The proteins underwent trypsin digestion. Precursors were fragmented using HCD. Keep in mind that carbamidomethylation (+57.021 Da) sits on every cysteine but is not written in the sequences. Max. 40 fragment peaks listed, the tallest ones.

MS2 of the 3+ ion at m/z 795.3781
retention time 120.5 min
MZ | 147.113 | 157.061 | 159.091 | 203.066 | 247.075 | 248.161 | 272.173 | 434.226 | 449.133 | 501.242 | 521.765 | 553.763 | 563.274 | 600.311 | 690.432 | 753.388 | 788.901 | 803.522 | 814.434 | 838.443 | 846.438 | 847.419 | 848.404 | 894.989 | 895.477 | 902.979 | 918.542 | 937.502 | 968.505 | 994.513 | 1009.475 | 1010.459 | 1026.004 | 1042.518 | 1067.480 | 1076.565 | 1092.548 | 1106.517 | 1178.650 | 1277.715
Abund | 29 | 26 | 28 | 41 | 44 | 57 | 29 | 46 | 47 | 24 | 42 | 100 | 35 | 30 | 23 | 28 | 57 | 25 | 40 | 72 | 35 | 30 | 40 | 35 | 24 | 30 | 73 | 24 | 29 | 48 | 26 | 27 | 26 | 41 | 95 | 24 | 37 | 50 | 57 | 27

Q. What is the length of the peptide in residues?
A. It has 22 residues.

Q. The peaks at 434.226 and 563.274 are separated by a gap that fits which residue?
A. The spacing of 129.048 matches glutamate (E), whose residue mass is 129.043.

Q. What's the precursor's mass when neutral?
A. Multiplying (m/z − 1.00728) by 3 gives a neutral mass of 2383.112 Da.

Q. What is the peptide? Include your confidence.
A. SDMDM[Oxidation]IVAGTRN[Deamidated]GLLMVEGETK
Chance of being right: 0.90
Runners-up: -

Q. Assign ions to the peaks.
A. 147.113 y(1); 203.066 b(2); 248.161 y(2); 434.226 y(4); 449.133 b(4); 563.274 y(5); 753.388 y(14) 2+; 788.901 y(15) 2+; 838.443 y(16) 2+; 894.989 y(17) 2+; 968.505 y(18) 2+; 1026.004 y(19) 2+; 1076.565 y(10)

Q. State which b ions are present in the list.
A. b2 and b4.

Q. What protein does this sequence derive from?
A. Polyribonucleotide nucleotidyltransferase (pnp, Q6MMS2, Bdellovibrio bacteriovorus), residues 170 to 191.

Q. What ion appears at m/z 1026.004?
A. The ion observed at m/z 1026.004 is y(19) 2+. It represents the last 19 residues (DMIVAGTRNGLLMVEGETK), charge 2+.

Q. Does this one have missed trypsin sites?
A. 1: after R11.